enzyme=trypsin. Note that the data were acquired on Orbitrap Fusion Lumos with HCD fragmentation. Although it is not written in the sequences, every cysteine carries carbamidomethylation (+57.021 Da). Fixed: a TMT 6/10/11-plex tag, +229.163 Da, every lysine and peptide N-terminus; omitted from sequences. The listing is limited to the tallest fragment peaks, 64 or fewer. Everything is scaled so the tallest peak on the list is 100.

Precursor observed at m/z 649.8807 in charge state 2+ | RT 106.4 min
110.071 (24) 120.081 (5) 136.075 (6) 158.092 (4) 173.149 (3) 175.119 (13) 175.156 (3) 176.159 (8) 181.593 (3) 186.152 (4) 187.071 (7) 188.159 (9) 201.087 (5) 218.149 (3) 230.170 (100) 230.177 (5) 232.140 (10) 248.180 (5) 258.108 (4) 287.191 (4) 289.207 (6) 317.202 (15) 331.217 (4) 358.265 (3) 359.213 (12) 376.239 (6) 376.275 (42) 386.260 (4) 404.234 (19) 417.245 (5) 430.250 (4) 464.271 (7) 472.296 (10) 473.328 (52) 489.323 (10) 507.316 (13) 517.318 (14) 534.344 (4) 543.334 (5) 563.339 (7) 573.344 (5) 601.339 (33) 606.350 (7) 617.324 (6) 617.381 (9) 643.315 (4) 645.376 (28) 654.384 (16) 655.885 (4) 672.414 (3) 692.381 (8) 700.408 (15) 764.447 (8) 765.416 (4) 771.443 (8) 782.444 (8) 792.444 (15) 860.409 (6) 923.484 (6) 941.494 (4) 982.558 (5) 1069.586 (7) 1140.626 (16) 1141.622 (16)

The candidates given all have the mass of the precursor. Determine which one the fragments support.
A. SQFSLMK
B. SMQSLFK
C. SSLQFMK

Which one? C, SSLQFMK.

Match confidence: very high, 99%
Assigned peaks:
120.08  immonium F
230.17  intact tag
289.21  a(1)
317.20  b(1)
358.27  y(1)-H2O
376.24  a(2)
376.28  y(1)
404.23  b(2)
489.32  a(3)
507.32  y(2)
517.32  b(3)
617.38  a(4)
645.38  b(4)
654.38  y(3)
764.45  a(5)
765.42  y(4)-NH3
782.44  y(4)
792.44  b(5)
923.48  b(6)
982.56  y(6)